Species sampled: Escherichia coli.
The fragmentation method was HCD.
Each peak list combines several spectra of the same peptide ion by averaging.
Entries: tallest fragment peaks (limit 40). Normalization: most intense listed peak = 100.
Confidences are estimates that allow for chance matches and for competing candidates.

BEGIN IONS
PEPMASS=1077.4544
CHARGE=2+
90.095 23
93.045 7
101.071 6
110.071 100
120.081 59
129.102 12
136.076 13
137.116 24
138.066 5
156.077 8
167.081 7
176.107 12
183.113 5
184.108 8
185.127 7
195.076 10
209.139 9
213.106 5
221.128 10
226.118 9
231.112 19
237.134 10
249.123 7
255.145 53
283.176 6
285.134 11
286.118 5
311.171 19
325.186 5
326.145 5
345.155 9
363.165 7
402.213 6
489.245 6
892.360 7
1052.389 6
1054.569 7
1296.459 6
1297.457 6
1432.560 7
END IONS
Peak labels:
y2 +HV 255.15
y3 +F 402.21
y4 +S 489.25
y8 892.36
y9 +C(cam) 1052.39
y11 +DE 1296.46
b2 +FT 249.12
b3 +N 363.17
y2-18 237.13
b2-18 231.11
b3-18 345.16
a2 221.13
int FH 285.13
int PNV 311.17
int NPN 326.15
imm H 110.07
imm F 120.08
y11 iso1 1297.46
Hits:
1. FTNPNVK(cam)DEC(cam)GCGE(cam)SFHV [probable]
Monoisotopic mass: 2152.8942 Da
Matched intensity: 63%
Bonds covered: 8 of 17
Order not fixed by the main ion series: F1-T2, P4-K7, D8-E9, G11-E14, H17-V18